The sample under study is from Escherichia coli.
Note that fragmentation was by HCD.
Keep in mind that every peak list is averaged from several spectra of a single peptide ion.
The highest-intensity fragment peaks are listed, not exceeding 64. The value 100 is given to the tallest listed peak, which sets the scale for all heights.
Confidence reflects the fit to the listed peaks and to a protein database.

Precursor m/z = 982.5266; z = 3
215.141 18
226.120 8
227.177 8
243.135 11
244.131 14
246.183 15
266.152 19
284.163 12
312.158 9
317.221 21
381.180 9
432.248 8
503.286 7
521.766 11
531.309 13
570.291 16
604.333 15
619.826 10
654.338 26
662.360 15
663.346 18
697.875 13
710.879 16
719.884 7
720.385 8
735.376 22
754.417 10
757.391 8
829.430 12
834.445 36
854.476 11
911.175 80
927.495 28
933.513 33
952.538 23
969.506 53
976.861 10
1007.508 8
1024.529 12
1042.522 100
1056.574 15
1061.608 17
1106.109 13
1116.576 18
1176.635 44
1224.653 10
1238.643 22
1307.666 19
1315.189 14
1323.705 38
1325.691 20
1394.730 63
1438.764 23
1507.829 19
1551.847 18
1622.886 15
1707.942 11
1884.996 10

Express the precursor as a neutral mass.
From (m/z − 1.00728) × 3 we get 2944.558 Da.

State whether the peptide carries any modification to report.
None.

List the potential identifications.
* VDVRDATGIDPVSLIAFDKVVMTADAVK, probability 99%

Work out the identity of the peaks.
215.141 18 ?
226.120 8 ?
227.177 8 int LI
243.135 11 ?
244.131 14 int DK
246.183 15 y2
266.152 19 int PVS-H2O
284.163 12 int PVS
312.158 9 int DPV
317.221 21 y3
381.180 9 ?
432.248 8 y4
503.286 7 y5
521.766 11 b10^2
531.309 13 y10^2
570.291 16 b11^2
604.333 15 y6
619.826 10 b12^2
654.338 26 b13-H2O^2
662.360 15 y12^2
663.346 18 b13^2
697.875 13 y13^2
710.879 16 b14-H2O^2
719.884 7 b14^2
720.385 8 b14^2 isotope
735.376 22 y7
754.417 10 y14^2
757.391 8 b7
829.430 12 ?
834.445 36 y8
854.476 11 y16^2
911.175 80 y26^3
927.495 28 b9
933.513 33 y9
952.538 23 y18^2
969.506 53 ?
976.861 10 prec-NH3^3
1007.508 8 ?
1024.529 12 ?
1042.522 100 b10
1056.574 15 b20^2
1061.608 17 y10
1106.109 13 b21^2
1116.576 18 ?
1176.635 44 y11
1224.653 10 ?
1238.643 22 b12
1307.666 19 b13-H2O
1315.189 14 b25^2
1323.705 38 y12
1325.691 20 ?
1394.730 63 ?
1438.764 23 b14
1507.829 19 y14
1551.847 18 b15
1622.886 15 b16
1707.942 11 y16
1884.996 10 b18